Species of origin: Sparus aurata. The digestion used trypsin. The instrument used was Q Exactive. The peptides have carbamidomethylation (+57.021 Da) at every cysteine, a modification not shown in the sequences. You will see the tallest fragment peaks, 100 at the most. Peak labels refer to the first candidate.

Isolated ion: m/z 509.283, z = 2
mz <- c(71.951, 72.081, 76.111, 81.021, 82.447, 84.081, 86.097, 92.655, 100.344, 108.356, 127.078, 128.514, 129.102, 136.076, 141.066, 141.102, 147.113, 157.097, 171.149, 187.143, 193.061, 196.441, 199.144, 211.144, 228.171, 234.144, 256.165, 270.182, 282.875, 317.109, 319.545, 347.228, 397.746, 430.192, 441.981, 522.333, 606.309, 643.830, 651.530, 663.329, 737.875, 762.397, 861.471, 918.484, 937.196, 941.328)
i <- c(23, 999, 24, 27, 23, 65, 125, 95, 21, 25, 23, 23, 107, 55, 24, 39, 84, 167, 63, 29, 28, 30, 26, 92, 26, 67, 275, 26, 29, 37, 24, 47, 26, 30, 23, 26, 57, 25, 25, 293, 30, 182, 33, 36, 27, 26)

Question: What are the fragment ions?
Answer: 72.08 imm(V), 84.08 imm(K-NH3), 86.10 imm(L/I), 129.10 a2, 147.11 y1, 157.10 b2, 171.15 internal VV-CO, 199.14 internal VV, 228.17 a3, 234.14 y2, 256.17 b3, 317.11 internal GGSD, 347.23 y3, 606.31 y6, 663.33 y7, 762.40 y8, 861.47 y9, 918.48 y10

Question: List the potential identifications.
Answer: VGVVGGSDLSK
Confidence in the match: high, 99%

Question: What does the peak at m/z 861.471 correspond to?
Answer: For m/z 861.471, the assignment is y9: the last 9 residues (VVGGSDLSK), charge 1+.

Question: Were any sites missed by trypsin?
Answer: No site was missed.

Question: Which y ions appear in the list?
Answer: y1, y2, y3, y6, y7, y8, y9 and y10.